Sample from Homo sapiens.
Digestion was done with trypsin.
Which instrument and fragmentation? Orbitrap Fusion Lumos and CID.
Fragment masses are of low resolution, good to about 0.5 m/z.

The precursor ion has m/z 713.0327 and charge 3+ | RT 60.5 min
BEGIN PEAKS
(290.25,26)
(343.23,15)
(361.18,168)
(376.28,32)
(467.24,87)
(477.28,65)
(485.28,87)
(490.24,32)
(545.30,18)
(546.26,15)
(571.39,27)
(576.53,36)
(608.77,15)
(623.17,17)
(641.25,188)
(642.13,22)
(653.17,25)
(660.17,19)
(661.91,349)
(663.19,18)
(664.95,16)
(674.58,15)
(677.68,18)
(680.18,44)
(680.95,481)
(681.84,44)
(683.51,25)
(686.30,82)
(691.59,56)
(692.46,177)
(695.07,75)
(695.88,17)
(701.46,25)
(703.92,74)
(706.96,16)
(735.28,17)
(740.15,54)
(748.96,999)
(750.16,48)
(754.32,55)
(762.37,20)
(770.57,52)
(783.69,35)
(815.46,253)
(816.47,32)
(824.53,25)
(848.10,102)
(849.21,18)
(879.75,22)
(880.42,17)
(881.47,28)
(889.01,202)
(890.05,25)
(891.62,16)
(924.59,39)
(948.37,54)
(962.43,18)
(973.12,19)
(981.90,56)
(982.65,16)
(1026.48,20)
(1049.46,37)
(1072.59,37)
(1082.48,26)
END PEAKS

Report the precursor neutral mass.
First m/z − 1.00728, then × 3: 2136.076 Da.

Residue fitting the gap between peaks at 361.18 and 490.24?
Spacing 129.06 -> glutamate (E), residue mass 129.04.

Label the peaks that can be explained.
290.25 -> y2 +DR, 361.18 -> y3 +A, 490.24 -> y4 +E, 641.25 -> y5 +C(+47.98), 754.32 -> y6 +I, 661.91 -> y9++ +PNK(+229.16), 571.39 -> b3 +(+229.16)-IVE, 686.30 -> b4 +D, 815.46 -> b5 +E, 692.46 -> b8++ +PNK(+229.16), 748.96 -> b9++ +I, 824.53 -> b10++ +C(+47.98), 924.59 -> b12++ +EA, 889.01 -> b11++ or y13-H2O++, 642.13 -> y5 iso1, 816.47 -> b5 iso1

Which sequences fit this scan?
(+229.16)-IVEDEPNK(+229.16)IC(+47.98)EADR - 90%